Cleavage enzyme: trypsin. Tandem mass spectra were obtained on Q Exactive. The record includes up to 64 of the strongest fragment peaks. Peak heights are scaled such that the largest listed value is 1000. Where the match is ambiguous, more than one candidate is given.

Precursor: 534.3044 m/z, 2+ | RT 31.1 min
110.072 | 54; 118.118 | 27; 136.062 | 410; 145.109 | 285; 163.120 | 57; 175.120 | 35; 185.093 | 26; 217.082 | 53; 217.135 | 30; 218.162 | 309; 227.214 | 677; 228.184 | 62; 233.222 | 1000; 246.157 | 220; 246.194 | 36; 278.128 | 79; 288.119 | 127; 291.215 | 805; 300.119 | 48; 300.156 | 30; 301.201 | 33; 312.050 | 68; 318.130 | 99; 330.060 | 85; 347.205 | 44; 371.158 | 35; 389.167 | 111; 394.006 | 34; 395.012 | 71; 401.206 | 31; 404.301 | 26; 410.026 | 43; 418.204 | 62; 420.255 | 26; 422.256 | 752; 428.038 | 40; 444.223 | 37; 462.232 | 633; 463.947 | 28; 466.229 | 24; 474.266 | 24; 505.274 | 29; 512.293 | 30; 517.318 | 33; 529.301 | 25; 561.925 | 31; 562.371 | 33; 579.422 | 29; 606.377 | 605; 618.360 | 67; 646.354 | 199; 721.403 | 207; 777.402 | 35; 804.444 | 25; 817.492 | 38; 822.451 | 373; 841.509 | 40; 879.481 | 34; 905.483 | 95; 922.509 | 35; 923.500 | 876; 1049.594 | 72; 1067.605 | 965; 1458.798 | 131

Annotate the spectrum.
291.215 is y1 +K[iTRAQ4plex], 422.256 is y2 +M, 606.377 is y4 +AL, 721.403 is y5 +D, 822.451 is y6 +T, 246.157 is b1 +[iTRAQ4plex]-T, 347.205 is b2 +T, 462.232 is b3 +D, 646.354 is b5 +AL, 804.444 is y6-H2O, 444.223 is b3-H2O, 218.162 is a1, 618.360 is a5, 1067.605 is parent, 288.119 is TDA internal, 300.156 is DAL internal, 401.206 is TDAL internal, 145.109 is cleaved tag

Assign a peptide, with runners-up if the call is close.
[iTRAQ4plex]-TTDALMK[iTRAQ4plex] [99%]

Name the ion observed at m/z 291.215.
The ion observed at m/z 291.215 is y1. It represents the last residue (K), charge 1+.

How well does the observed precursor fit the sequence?
Computed m/z 534.3041, giving +0.6 ppm error.

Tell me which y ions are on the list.
y1, y2, y4, y5 and y6.

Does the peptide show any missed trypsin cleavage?
There are none.